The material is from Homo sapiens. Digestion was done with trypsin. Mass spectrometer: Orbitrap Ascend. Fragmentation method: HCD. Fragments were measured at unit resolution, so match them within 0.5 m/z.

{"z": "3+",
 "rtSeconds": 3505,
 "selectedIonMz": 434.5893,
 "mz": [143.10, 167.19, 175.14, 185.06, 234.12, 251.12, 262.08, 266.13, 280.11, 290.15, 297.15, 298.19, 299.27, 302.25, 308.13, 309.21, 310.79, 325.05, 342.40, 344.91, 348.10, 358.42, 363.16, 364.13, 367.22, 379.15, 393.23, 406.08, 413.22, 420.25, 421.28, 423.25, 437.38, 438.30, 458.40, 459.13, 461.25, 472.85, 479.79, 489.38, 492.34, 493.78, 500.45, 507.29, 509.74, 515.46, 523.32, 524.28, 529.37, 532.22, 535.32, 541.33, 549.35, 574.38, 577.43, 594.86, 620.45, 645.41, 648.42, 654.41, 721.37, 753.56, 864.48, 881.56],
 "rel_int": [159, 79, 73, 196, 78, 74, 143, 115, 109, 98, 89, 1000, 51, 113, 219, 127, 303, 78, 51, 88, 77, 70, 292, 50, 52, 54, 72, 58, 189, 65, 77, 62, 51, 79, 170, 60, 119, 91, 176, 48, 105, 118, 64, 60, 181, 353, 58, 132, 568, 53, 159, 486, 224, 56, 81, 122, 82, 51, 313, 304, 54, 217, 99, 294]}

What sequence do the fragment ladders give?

Precursor neutral mass is 1300.746 Da (m/z 434.5893, charge state 3+).

y ladder, starting at 19.018 for water plus a proton, read from the C-terminus:
y? 185.06: +166.04 = a gap that this step does not resolve
y? 298.19: +113.13 = L/I
y? 413.22: +115.03 = D
y? 541.33: +128.11 = K/Q
y? 654.41: +113.08 = L/I
y? 753.56: +99.15 = V
y? 881.56: +128.00 = K/Q
End of the y ladder to MH+: 420.19 = a gap that this step does not resolve

b ions: N-terminus first, starting mass one proton (1.007):
b? 421.28: +420.27 = a gap that this step does not resolve
b? 549.35: +128.07 = K/Q
b? 648.42: +99.07 = V

Together the steps give [gap 420.27](K/Q)VL(K/Q)DL[gap 166.04], with each open stretch written as its mass. I and L are not distinguished.

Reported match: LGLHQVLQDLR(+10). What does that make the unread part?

- LGLH: calculated 420.249, observed 420.27
- R(+10): calculated 166.109, observed 166.04
The whole peptide comes to 1300.749 Da, against 1300.746 measured.

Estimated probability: 99%
Labelled peaks: 185.06 is y1 | 298.19 is y2 | 413.22 is y3 | 541.33 is y4 | 654.41 is y5 | 753.56 is y6 | 881.56 is y7 | 509.74 is y8++ | 594.86 is y10++ | 421.28 is b4 | 549.35 is b5 | 648.42 is b6 | 167.19 is y1-H2O | 523.32 is y4-H2O | 524.28 is y4-NH3 | 864.48 is y7-NH3 | 493.78 is b9-H2O++ | 143.10 is a2 | 266.13 is b3-H2O or b5-H2O++